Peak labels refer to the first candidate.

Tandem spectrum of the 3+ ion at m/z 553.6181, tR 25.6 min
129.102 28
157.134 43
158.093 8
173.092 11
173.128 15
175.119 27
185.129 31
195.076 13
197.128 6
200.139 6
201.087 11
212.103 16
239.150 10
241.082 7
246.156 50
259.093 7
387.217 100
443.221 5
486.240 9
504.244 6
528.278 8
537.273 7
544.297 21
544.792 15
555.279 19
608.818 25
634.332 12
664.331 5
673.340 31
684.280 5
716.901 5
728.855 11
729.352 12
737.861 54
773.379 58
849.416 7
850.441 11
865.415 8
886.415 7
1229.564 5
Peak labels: 175.119 -> y(1), 246.156 -> y(2), 504.244 -> y(4), 387.217 -> y(6) 2+, 544.297 -> y(9) 2+, 608.818 -> y(10) 2+, 673.340 -> y(11) 2+, 737.861 -> y(12) 2+, 773.379 -> y(13) 2+, 185.129 -> b(2), 886.415 -> b(8), 158.093 -> y(1)-NH3, 664.331 -> y(11)-H2O 2+, 728.855 -> y(12)-H2O 2+, 729.352 -> y(12)-NH3 2+, 157.134 -> a(2), 173.092 -> internal-AE-CO, 200.139 -> internal-AK, 201.087 -> internal-AE, 241.082 -> internal-EE-H2O, 259.093 -> internal-EE, 528.278 -> internal-LREE
Peptide call: LAEEEAKDLREEAR
Confidence in the match: 99%
PTMs: none
Error: +3.2 ppm
Backbone bonds with an ion: 9 of 13
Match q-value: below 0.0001
Protein's organism: Streptomyces peucetius

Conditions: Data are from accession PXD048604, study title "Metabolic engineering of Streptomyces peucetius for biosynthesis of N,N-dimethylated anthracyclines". Sample origin: Streptomyces peucetius subsp. caesius. Proteins were cut into peptides with trypsin. Spectra were recorded on Q Exactive HF using HCD fragmentation.